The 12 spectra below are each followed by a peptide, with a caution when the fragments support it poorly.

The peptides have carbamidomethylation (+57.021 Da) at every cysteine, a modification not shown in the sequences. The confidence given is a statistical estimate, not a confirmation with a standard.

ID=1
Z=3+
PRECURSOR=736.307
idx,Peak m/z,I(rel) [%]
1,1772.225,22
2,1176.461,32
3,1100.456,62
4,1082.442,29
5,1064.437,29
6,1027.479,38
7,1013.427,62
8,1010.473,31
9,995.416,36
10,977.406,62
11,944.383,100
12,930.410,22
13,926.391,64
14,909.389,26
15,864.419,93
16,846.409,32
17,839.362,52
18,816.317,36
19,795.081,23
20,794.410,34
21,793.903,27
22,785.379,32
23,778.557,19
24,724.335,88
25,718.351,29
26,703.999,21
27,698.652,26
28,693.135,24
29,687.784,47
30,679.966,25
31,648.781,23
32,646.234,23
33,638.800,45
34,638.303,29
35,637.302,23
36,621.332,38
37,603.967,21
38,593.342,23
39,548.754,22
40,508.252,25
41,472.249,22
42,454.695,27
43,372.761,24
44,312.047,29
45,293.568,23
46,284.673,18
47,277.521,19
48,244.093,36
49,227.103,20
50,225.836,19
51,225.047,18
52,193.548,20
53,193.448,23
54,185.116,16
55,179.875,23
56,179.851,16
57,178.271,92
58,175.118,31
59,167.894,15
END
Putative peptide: RTS(+79.97)YIDQYSSSDSNFNSR (prob. 60%); or RT(+79.97)SYIDQYSSSDSNFNSR (prob. 25%); or RTSYIDQYS(+79.97)SSDSNFNSR (prob. 15%)
Neutral mass: 2205.899 Da
Assignments (top candidate):
- 175.118: y1
- 637.302: y5
- 724.335: y6
- 839.362: y7
- 926.391: y8
- 1013.427: y9
- 1100.456: y10
- 944.383: b7
- 454.695: y8-H2O 2+
- 995.416: y9-H2O
- 1082.442: y10-H2O
- 687.784: y12-NH3 2+
- 718.351: b6-H3PO4
- 846.409: b7-H3PO4
- 1176.461: b9-H2O
- 548.754: b9-H3PO4 2+
- 244.093: int DQ

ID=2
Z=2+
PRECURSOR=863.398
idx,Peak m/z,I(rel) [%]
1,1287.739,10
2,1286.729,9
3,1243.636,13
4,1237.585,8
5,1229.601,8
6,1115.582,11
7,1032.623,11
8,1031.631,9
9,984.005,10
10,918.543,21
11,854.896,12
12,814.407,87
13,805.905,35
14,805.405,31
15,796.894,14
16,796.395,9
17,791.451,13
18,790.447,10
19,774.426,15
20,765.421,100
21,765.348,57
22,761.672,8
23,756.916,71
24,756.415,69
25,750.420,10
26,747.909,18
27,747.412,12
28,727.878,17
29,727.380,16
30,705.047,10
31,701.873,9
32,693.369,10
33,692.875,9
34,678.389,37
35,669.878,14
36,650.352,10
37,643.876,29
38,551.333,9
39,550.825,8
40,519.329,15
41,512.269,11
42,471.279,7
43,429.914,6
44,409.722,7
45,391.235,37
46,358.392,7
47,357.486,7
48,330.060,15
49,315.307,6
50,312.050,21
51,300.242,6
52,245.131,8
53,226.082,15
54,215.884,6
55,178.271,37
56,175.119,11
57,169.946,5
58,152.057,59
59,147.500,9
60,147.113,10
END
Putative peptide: SSS(+79.97)SVS(+79.97)LKAAEKPFK (prob. 40%); or S(+79.97)SSSVS(+79.97)LKAAEKPFK (prob. 25%); or SSS(+79.97)S(+79.97)VSLKAAEKPFK (prob. 15%); or S(+79.97)SSS(+79.97)VSLKAAEKPFK (prob. 10%)
Neutral mass: 1724.781 Da
Assignments (top candidate):
- 147.113: y1
- 391.235: y3
- 519.329: y4
- 790.447: y7
- 918.543: y8
- 1031.631: y9
- 550.825: y10-H3PO4 2+
- 643.876: y12-H3PO4 2+
- 727.380: y13-H3PO4 2+
- 1237.585: b12-H3PO4
- 814.407: precursor-H3PO4 2+
- 551.333: y10-H3PO4 2+ iso1
- 727.878: y13-H3PO4 2+ iso1
- 1032.623: y9 iso1

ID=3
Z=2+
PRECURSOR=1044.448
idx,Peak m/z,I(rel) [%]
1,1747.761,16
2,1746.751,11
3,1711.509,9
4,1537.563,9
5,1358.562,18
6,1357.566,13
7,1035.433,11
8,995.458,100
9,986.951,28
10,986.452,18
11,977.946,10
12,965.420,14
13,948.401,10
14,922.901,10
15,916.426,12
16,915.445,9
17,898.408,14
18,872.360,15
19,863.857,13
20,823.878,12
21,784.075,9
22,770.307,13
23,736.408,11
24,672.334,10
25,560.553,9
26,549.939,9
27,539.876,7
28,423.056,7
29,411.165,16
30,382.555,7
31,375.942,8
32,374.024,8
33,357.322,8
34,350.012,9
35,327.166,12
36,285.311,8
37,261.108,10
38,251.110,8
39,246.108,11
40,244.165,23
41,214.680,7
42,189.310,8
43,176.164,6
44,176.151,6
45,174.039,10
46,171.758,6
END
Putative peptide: unassigned
Neutral mass: 2086.881 Da

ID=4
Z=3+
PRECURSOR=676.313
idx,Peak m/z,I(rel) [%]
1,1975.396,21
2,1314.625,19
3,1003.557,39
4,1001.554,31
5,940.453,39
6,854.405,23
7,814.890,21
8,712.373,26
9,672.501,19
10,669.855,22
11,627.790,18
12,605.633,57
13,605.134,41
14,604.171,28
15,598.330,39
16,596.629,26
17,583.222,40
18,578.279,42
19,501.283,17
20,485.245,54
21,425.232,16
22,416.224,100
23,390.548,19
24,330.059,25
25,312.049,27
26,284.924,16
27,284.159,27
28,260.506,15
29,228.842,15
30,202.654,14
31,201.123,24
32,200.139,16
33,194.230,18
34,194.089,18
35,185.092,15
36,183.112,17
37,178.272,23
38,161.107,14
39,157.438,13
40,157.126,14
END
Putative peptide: unknown
Neutral mass: 2025.917 Da

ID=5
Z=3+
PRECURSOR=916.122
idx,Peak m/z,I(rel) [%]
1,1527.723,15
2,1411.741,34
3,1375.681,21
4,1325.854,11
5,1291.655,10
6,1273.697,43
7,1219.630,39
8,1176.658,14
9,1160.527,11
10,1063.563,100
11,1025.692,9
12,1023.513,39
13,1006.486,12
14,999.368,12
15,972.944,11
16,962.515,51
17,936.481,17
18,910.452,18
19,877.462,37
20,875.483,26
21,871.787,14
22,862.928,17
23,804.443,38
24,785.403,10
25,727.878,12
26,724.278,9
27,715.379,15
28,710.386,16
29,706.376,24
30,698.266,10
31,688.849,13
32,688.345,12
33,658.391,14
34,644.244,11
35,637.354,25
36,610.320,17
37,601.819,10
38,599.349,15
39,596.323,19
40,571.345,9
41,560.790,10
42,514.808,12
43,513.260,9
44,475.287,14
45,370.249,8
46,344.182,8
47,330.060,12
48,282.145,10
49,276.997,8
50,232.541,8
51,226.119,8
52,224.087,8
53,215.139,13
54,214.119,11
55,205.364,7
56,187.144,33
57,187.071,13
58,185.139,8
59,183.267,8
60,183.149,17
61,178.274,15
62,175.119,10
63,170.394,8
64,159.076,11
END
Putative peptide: no confident match
Neutral mass: 2745.344 Da

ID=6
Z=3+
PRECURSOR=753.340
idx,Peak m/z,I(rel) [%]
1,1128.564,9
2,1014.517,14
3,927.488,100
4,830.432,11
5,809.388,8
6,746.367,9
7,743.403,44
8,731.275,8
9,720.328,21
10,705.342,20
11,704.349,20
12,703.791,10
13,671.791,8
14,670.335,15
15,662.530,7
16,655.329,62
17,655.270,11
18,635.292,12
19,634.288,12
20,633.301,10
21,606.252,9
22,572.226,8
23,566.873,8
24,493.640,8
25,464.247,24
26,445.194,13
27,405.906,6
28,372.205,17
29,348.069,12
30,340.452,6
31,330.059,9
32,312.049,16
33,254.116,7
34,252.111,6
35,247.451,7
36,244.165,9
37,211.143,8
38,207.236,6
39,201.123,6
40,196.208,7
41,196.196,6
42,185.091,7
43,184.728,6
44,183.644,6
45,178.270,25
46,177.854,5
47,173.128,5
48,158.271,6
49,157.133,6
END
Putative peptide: unidentified
Neutral mass: 2256.998 Da

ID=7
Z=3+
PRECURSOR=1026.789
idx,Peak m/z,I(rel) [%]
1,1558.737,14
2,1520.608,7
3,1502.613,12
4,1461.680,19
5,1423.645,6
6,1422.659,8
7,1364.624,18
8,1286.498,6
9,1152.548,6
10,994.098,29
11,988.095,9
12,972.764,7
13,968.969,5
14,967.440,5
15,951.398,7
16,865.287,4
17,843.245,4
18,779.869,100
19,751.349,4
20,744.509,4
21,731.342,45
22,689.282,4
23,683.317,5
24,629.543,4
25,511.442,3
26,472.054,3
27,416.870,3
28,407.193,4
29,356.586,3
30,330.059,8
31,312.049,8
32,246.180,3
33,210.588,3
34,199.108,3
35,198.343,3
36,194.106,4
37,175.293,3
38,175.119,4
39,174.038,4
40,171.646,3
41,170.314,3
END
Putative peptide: not identified
Neutral mass: 3077.345 Da

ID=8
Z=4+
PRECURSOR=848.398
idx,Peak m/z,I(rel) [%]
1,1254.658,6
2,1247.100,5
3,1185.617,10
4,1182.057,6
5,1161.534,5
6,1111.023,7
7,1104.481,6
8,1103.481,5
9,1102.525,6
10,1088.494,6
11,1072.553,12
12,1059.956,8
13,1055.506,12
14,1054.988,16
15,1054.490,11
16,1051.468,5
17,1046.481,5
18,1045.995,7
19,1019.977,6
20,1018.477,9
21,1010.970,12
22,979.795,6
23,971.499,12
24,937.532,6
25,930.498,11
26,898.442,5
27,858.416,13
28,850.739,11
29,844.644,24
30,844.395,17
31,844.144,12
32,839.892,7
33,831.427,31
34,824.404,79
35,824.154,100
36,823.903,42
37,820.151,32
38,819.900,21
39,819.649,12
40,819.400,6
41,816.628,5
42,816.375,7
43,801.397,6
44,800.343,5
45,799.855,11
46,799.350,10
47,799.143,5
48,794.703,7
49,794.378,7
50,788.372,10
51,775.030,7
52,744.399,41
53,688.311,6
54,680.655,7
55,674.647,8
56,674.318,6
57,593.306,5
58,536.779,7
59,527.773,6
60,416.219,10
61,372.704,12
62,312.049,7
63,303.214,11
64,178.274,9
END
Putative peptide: unidentified
Neutral mass: 3389.563 Da

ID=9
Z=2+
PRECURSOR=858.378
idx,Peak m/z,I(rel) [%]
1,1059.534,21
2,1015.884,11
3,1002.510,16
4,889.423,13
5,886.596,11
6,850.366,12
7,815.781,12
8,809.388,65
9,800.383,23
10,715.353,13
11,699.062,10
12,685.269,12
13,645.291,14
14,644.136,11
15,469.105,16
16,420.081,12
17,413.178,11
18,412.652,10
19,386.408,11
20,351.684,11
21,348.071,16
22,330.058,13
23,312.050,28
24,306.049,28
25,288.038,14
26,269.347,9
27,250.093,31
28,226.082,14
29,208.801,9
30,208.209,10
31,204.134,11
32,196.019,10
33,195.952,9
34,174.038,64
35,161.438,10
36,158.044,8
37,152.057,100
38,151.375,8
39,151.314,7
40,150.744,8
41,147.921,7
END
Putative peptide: unassigned
Neutral mass: 1714.741 Da

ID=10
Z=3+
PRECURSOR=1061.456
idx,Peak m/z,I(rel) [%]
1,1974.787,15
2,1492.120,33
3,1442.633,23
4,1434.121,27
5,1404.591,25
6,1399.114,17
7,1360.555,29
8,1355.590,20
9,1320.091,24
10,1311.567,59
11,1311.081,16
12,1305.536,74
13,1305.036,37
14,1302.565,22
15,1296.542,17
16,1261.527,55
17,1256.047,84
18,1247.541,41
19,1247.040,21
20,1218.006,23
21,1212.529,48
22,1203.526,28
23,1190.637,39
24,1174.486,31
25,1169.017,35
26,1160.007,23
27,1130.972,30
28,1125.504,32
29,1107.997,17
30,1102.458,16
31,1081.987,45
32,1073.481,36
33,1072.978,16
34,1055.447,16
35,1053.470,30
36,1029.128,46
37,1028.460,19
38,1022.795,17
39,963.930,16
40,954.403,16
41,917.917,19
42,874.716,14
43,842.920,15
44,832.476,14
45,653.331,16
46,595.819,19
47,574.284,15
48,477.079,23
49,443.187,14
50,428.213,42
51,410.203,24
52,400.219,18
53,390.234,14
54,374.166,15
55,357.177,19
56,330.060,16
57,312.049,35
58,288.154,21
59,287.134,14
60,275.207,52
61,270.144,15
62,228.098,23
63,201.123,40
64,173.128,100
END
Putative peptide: SLSSAQSSSSGPSSS(+79.97)SEEDDSRDIESLDKK (prob. 45%); or SLSSAQSSSSGPSSSS(+79.97)EEDDSRDIESLDKK (prob. 45%); or SLSSAQSSSSGPSS(+79.97)SSEEDDSRDIESLDKK (prob. 5%); or SLSSAQSSSSGPS(+79.97)SSSEEDDSRDIESLDKK (prob. 5%)
Neutral mass: 3181.346 Da
Assignments (top candidate):
- 275.207: y2
- 390.234: y3
- 832.476: y7
- 1190.637: y10
- 595.819: y10 2+
- 653.331: y11 2+
- 1102.458: y19 2+
- 1130.972: y20 2+
- 1174.486: y21 2+
- 1218.006: y22 2+
- 1261.527: y23 2+
- 1305.036: y24 2+
- 1404.591: y26 2+
- 201.123: b2
- 288.154: b3
- 574.284: b6
- 917.917: y16-H3PO4 2+
- 1053.470: y19-H3PO4 2+
- 1081.987: y20-H3PO4 2+
- 1125.504: y21-H3PO4 2+
- 1169.017: y22-H3PO4 2+
- 1212.529: y23-H3PO4 2+
- 1256.047: y24-H3PO4 2+
- 1320.091: y25-H3PO4 2+
- 1360.555: y25-NH3 2+
- 1355.590: y26-H3PO4 2+
- 1399.114: y27-H3PO4 2+
- 1442.633: y28-H3PO4 2+
- 270.144: b3-H2O
- 357.177: b4-H2O
- 428.213: b5-H2O
- 173.128: a2
- 1055.447: precursor-H2O 3+
- 287.134: int SAQ
- 374.166: int SSAQ
- 1305.536: y24 2+ iso1

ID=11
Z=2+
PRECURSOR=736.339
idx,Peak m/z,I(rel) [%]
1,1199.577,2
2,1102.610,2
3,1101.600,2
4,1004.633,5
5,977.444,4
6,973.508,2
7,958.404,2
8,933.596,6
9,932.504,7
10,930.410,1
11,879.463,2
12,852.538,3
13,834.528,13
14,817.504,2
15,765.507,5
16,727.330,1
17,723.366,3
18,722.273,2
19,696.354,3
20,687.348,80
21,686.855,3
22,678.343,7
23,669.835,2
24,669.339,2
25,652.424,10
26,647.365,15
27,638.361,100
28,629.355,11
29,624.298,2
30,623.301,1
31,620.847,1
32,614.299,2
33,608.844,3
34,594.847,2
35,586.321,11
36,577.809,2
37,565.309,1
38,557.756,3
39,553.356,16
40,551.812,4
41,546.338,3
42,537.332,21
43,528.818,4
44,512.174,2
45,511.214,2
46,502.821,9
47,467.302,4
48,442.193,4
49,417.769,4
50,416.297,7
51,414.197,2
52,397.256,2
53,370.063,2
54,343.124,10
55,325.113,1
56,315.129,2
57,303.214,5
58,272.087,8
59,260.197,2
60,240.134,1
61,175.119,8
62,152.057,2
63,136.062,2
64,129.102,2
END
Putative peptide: SDS(+79.97)AVS(+79.97)IVHLKR (prob. 65%); or S(+79.97)DSAVS(+79.97)IVHLKR (prob. 35%)
Neutral mass: 1470.663 Da
Assignments (top candidate):
- 175.119: y1
- 303.214: y2
- 416.297: y3
- 553.356: y4
- 652.424: y5
- 765.507: y6
- 932.504: y7
- 1102.610: y9
- 551.812: y9 2+
- 370.063: b3
- 834.528: y7-H3PO4
- 417.769: y7-H3PO4 2+
- 933.596: y8-H3PO4
- 467.302: y8-H3PO4 2+
- 1004.633: y9-H3PO4
- 502.821: y9-H3PO4 2+
- 586.321: y10-H3PO4 2+
- 272.087: b3-H3PO4
- 343.124: b4-H3PO4
- 442.193: b5-H3PO4
- 722.273: b7-H3PO4
- 958.404: b9-H3PO4
- 1199.577: b11-H3PO4
- 687.348: precursor-H3PO4 2+
- 727.330: precursor-H2O 2+

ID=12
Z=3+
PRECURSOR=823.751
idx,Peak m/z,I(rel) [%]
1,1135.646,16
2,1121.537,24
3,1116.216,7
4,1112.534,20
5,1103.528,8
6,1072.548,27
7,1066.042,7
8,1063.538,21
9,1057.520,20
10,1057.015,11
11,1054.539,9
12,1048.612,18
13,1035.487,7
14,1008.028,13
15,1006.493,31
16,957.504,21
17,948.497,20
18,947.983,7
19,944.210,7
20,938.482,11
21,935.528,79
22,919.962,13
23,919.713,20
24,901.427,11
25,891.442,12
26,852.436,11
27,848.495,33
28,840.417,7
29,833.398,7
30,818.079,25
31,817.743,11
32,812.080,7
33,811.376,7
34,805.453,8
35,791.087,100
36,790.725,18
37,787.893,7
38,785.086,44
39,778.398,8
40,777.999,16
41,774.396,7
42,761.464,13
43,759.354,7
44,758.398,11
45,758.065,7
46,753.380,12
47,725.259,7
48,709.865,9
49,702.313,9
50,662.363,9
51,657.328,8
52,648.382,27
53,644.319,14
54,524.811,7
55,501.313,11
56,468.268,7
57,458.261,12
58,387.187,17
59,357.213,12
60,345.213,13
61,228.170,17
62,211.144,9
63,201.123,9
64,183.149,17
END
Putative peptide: VKETPLHS(+79.97)SSSTSLSSLFRPTK (prob. 35%); or VKETPLHSSS(+79.97)STSLSSLFRPTK (prob. 30%); or VKETPLHSS(+79.97)SSTSLSSLFRPTK (prob. 25%); or VKETPLHSSSS(+79.97)TSLSSLFRPTK (prob. 5%)
Neutral mass: 2468.231 Da
Assignments (top candidate):
- 345.213: y3
- 501.313: y4
- 648.382: y5
- 761.464: y6
- 848.495: y7
- 935.528: y8
- 468.268: y8 2+
- 1048.612: y9
- 524.811: y9 2+
- 1135.646: y10
- 662.363: y12 2+
- 901.427: y16 2+
- 1006.493: y18 2+
- 1057.015: y19 2+
- 1121.537: y20 2+
- 790.725: y21 3+
- 228.170: b2
- 357.213: b3
- 458.261: b4
- 805.453: b7
- 811.376: b15 2+
- 852.436: y16-H3PO4 2+
- 957.504: y18-H3PO4 2+
- 1008.028: y19-H3PO4 2+
- 1072.548: y20-H3PO4 2+
- 1112.534: y20-H2O 2+
- 211.144: b2-NH3
- 702.313: b13-H2O 2+
- 791.087: precursor-H3PO4 3+
- 817.743: precursor-H2O 3+
- 818.079: precursor-NH3 3+
- 201.123: int SL
- 1057.520: y19 2+ iso1

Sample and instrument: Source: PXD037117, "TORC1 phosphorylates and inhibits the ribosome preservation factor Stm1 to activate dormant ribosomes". Organisms in this study: Saccharomyces cerevisiae and Homo sapiens. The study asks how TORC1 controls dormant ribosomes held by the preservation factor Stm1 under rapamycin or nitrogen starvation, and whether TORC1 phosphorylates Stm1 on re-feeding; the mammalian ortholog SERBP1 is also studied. What were the spectra measured on? Orbitrap Fusion Lumos.